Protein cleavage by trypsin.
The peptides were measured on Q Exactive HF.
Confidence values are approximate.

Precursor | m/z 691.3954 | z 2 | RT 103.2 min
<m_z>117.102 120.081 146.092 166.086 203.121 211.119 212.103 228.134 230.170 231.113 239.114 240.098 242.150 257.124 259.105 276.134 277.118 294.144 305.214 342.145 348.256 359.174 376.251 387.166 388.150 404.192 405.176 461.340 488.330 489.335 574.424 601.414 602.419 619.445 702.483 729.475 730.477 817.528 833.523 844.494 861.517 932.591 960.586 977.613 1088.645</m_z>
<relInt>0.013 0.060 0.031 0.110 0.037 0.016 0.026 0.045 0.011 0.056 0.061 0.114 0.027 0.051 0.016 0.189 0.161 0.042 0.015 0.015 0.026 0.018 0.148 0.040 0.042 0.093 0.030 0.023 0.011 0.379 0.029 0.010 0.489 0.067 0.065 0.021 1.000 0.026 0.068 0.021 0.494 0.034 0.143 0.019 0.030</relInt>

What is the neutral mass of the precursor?
Take the m/z, subtract 1.00728, multiply what remains by 2, and you get 1380.776 Da.

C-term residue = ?
F, phenylalanine.

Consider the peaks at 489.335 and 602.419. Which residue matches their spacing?
Observed 113.084, residue mass 113.084, matched to leucine or isoleucine (L/I).

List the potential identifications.
[+304.2071]-ALLQMVQQF 99%

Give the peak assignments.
{"120.081": "imm(F)", "166.086": "y1", "228.134": "internal VQ", "242.150": "internal LQ", "257.124": "internal QQ", "276.134": "y2-H2O", "277.118": "y2-NH3", "294.144": "y2", "305.214": "whole tag", "348.256": "a1", "359.174": "internal QMV", "376.251": "b1", "404.192": "y3-H2O", "405.176": "y3-NH3", "461.340": "a2", "489.335": "b2", "574.424": "a3", "602.419": "b3", "702.483": "a4", "730.477": "b4", "833.523": "a5", "844.494": "b5-NH3", "861.517": "b5", "932.591": "a6", "960.586": "b6", "1088.645": "b7"}

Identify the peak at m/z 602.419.
Ion b3 is the peak at m/z 602.419: the first 3 residues (ALL), charge 1+.

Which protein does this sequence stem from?
Dynamin-1 (Dnm1, P21575), residues 328 to 336 (other genes whose proteins hold it: 2).

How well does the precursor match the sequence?
By calculation the m/z is 691.3953, which means an error of +0.2 ppm.